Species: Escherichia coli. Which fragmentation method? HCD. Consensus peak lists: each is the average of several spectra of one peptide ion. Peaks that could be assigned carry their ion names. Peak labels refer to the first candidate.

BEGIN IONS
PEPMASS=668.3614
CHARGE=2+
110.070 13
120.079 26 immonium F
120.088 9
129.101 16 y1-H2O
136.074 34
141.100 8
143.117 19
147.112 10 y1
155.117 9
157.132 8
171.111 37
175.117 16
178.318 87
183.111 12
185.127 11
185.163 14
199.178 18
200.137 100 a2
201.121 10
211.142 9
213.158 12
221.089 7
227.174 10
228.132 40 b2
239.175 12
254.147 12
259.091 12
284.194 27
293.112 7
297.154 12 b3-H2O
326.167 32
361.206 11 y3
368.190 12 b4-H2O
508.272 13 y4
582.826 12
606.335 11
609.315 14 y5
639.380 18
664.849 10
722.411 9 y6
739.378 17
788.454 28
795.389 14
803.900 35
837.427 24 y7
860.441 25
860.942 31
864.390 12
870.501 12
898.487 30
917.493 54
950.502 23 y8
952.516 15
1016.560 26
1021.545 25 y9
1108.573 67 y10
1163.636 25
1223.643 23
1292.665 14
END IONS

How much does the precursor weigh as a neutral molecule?
1334.708 Da, where the mass equals 2 times (m/z − 1.00728).

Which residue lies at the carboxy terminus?
That is lysine (K).

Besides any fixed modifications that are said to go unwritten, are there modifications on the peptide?
No.

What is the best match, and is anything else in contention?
{"NLSALDITFVDK": "very strong, 99%"}

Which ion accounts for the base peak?
The peak at m/z 200.137 is assigned to a2, which represents the first 2 residues (NL), charge 1+, minus CO.